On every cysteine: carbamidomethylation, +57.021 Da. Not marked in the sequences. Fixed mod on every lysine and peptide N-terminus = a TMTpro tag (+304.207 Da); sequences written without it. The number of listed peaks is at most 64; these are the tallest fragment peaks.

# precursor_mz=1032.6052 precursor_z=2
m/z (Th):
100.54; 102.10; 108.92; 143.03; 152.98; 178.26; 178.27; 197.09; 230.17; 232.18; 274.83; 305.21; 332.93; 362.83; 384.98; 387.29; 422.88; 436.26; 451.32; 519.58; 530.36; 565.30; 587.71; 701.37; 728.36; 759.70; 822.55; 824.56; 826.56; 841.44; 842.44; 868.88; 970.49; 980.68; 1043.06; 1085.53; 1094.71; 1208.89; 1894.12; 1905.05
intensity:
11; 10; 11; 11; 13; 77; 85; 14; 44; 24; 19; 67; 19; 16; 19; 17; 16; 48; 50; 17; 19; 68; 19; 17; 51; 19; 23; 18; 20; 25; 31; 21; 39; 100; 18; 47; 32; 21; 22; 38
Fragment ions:
y1: 451.32
y3: 980.68
y4: 1094.71
b1: 436.26
b2: 565.30
b3: 728.36
b4: 841.44
b5: 970.49
cleaved tag: 305.21
Leading candidate: MEYLENPKK
ID confidence: 99%
Alternatives: none close
Calculated monoisotopic mass: 2063.1907 Da | Precursor error: +2.5 ppm | Share of listed intensity explained: 39% | Backbone bonds with an ion: 7 of 8 | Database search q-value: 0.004 | Precursor neutral mass: 2063.196 Da | Termini: one end was not made by the enzyme

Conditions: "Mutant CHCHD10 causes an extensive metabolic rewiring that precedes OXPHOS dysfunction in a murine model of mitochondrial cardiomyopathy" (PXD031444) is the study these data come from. The material is from Mus musculus. The proteins underwent trypsin digestion. Spectra were acquired by HCD fragmentation; the instrument was Orbitrap Fusion Lumos.